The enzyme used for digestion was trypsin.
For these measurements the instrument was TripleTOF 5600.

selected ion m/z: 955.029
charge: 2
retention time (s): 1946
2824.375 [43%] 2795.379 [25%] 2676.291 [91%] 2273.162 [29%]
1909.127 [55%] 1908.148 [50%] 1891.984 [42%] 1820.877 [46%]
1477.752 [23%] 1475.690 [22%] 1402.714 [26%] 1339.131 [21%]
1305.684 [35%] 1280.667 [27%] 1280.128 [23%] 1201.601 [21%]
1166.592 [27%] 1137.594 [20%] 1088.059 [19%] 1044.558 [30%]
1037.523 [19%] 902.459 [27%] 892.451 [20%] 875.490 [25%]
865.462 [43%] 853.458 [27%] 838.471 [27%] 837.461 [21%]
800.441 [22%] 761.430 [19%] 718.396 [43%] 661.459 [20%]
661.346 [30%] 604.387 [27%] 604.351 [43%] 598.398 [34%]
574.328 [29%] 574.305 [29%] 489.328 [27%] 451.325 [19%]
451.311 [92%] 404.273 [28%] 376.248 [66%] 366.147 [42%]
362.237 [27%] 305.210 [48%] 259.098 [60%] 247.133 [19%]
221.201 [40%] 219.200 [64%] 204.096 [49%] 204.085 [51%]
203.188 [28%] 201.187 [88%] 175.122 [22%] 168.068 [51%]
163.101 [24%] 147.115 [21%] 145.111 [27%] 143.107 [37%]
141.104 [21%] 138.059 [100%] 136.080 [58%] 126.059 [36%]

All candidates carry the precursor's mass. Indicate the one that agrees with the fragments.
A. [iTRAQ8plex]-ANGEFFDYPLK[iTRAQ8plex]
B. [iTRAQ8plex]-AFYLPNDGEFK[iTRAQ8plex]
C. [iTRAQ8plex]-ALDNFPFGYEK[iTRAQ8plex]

C, sequence [iTRAQ8plex]-ALDNFPFGYEK[iTRAQ8plex].

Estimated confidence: very high
Interpreted peaks:
  305.210 cleaved tag
  376.248 b1+
  451.325 y1+
  489.328 b2+
  604.351 b3+
  718.396 b4+
  800.441 y4+
  865.462 b5+
  1044.558 y6+
  1166.592 b8+
  1305.684 y8+
  1402.714 y9-H2O+